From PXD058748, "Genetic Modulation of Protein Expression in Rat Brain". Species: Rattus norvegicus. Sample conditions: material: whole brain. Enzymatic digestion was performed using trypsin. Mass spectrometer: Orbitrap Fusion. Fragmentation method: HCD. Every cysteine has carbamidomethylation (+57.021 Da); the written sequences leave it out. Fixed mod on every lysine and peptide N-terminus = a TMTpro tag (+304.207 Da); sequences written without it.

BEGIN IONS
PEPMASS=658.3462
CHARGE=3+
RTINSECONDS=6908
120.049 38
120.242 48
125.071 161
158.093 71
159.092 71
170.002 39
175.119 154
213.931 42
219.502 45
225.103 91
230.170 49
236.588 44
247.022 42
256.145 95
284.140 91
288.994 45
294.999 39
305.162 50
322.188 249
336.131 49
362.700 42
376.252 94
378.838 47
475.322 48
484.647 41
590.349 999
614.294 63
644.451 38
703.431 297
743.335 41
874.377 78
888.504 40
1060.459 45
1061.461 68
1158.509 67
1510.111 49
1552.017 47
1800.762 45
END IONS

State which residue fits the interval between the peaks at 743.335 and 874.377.
Gap of 131.042 observed, consistent with residue mass 131.040 for methionine (M).

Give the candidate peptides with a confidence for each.
AVDLIPWMEYEFR, 99%

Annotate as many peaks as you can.
158.093	y1-NH3
159.092	imm(W)
175.119	y1
256.145	int(PW-CO)
284.140	int(PW)
305.162	y2-NH3
322.188	y2
376.252	b1
475.322	b2
590.349	b3
614.294	y4
703.431	b4
743.335	y5
874.377	y6
1060.459	y7

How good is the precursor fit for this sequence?
Referenced to the computed m/z of 658.3436, the error is +4.0 ppm.

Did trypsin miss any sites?
No site was missed.

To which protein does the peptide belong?
Contactin-1 (Cntn1, Q63198), residues 670 to 682.